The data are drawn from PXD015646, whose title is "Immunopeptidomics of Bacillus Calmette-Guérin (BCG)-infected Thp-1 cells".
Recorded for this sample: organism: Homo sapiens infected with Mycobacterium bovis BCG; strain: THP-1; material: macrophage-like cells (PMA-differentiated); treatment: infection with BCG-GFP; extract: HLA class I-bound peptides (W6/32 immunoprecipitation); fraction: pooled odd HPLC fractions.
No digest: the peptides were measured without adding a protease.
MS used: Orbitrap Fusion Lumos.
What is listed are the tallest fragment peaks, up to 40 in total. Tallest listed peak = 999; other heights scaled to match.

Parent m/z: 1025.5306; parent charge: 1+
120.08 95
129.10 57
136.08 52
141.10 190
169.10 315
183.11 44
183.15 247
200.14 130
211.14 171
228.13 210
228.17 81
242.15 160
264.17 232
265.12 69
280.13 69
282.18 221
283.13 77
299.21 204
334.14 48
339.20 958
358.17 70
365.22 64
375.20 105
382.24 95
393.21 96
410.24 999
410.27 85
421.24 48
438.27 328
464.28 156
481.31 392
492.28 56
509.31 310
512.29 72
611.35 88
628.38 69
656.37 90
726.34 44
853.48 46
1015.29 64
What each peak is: y2 at 283.13, b2 at 169.10, b3 at 282.18, b4 at 410.24, b5 at 509.31, b6 at 656.37, y2-H2O at 265.12, y6-H2O at 726.34, b4-NH3 at 393.21, b5-NH3 at 492.28, a2 at 141.10, a4 at 382.24, a5 at 481.31, a6 at 628.38, int. PIQ at 339.20, int. QVF at 375.20, int. PIQV at 438.27, F immonium at 120.08, Y immonium at 136.08
Proposed sequence: APIQVFSTY
Certainty: 99%
Modified residues: none | Calculated mass: 1024.5229 Da | Matched intensity: 66% | Cleavages seen: 6 of 8 | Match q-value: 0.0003 | Measured neutral mass: 1024.523 Da | Stretches of unproven order: A1-P2, T8-Y9